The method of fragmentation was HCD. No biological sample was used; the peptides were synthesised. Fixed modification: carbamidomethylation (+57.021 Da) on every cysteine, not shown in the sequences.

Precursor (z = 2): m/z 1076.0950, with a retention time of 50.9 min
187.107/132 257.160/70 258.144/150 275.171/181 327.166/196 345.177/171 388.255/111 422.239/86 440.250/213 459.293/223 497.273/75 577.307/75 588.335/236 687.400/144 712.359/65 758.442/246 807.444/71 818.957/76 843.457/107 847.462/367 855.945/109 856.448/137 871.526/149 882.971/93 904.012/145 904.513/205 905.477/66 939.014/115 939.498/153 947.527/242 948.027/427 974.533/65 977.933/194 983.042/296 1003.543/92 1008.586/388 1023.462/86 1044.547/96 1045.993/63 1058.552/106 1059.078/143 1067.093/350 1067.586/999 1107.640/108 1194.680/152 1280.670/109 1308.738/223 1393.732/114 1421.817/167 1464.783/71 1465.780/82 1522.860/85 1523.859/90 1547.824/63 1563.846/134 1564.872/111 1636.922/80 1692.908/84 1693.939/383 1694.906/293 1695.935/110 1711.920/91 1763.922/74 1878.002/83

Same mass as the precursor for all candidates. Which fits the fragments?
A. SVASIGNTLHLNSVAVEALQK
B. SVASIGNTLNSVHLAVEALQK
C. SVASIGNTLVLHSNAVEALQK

Candidate B. Match counts for b and y ions: 26 for A, 32 for B and 26 for C.

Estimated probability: 99%
What each peak is: y2 (275.171), y3 (388.255), y4 (459.293), y5 (588.335), y6 (687.400), y7 (758.442), y8 (871.526), y9 (1008.586), y10 (1107.640), y11 (1194.680), y12 (1308.738), y13 (1421.817), y14 (1522.860), y15 (1636.922), y15(2+) (818.957), y16 (1693.939), y16(2+) (847.462), y17(2+) (904.012), y18(2+) (947.527), y19(2+) (983.042), b2 (187.107), b3 (258.144), b4 (345.177), b9 (843.457), b11 (1044.547), b13 (1280.670), b14 (1393.732), b15 (1464.783), b16 (1563.846), b17 (1692.908), b18 (1763.922), b19(2+) (939.014), y2-18 (257.160), y19-17(2+) (974.533), b4-18 (327.166), b5-18 (440.250), b6-18 (497.273), b8-18 (712.359), b10-18 (939.498), precursor-18(2+) (1067.093), precursor-17(2+) (1067.586), y17(2+) 13C (904.513), y18(2+) 13C (948.027), b15 13C (1465.780), y14 13C (1523.859)